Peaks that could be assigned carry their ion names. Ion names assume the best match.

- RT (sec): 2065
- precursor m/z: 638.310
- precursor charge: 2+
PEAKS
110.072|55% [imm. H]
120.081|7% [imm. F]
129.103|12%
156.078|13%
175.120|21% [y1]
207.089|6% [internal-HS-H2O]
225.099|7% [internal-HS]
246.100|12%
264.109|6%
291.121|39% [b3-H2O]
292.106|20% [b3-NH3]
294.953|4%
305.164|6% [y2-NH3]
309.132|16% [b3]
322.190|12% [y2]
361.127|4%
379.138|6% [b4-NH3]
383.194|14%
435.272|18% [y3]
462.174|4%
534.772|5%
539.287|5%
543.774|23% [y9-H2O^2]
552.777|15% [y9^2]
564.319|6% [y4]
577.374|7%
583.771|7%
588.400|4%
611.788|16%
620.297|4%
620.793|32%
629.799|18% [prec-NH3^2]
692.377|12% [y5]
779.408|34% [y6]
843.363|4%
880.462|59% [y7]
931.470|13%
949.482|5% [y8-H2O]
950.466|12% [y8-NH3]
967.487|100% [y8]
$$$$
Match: GNHSTSQEIFR [firm, 99%]
Modifications: none; Cleavages seen: 9 of 10; Source protein: Zinc finger protein 232 (ZNF232, Q9UNY5); Protein positions: 69-79; Organism: Homo sapiens; Precursor neutral mass: 1274.605 Da

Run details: Sample source (organism): Homo sapiens. The peptide ions were fragmented by HCD.